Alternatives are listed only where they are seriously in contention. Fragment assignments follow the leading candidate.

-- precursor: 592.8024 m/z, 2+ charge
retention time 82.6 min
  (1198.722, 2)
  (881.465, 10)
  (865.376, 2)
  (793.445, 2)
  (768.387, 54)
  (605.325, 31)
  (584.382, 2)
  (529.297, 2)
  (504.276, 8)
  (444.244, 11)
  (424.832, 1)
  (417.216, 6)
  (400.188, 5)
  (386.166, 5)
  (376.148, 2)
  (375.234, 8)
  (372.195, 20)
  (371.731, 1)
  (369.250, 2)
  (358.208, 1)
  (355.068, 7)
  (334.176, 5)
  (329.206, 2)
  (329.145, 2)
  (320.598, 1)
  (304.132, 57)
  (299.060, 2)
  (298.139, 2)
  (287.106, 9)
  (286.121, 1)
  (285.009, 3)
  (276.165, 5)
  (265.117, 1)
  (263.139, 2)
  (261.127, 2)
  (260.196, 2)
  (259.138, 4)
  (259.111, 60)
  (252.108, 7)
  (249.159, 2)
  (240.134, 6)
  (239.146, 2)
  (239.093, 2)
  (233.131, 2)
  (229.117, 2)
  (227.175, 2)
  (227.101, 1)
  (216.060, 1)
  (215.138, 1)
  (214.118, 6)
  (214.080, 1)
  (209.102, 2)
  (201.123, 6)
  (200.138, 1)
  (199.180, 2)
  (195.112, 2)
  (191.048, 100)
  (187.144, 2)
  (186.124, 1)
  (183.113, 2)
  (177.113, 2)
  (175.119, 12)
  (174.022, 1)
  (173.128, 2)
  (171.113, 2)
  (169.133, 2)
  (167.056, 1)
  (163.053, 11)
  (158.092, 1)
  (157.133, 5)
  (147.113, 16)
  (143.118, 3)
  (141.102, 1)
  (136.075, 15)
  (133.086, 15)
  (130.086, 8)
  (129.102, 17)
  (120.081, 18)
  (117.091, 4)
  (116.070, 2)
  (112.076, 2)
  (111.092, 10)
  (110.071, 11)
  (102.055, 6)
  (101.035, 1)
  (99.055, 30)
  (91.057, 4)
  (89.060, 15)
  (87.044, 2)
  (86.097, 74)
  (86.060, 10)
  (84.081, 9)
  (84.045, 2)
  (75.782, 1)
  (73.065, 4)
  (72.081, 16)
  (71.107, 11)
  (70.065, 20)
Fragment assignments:
b1 191.05
immonium L/I 86.10
b2 304.13
y6 768.39
y5 605.33
immonium V 72.08
immonium Y 136.08
y1 175.12
a1 163.05
y7 881.47
y4 504.28
y3 375.23
internal-VT 201.12
b3 417.22
b2-CH4SO 240.13
immonium E 102.06
y2 276.17
y2-NH3 259.14
internal-VT-CO 173.13
internal-LL-CO 199.18
internal-LL 227.18
immonium E-H2O 84.05
internal-VT-H2O 183.11
internal-EV 229.12
y3-NH3 358.21
b2-H2O 286.12
y1-NH3 158.09
internal-YT 265.12
Ranked matches:
1. (+43.01)-M(+15.99)LLYTEVTR 0.90
Formula: C51H85N13O17S; Explained intensity: 52%; Bond coverage: 8 of 8; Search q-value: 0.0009; Observed mass: 1183.590 Da; Residues whose order the peaks leave open: none

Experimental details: In terms of species, the sample is from Homo sapiens. Experimental condition: strain: SH-SY5Y; material: cell lysate tryptic digest (pooled, untreated cells); treatment: tyrosinase conversion; dose: tyrosinase:peptide 2:1. Proteins were subjected to digestion with trypsin. Mass spectrometer: Q Exactive.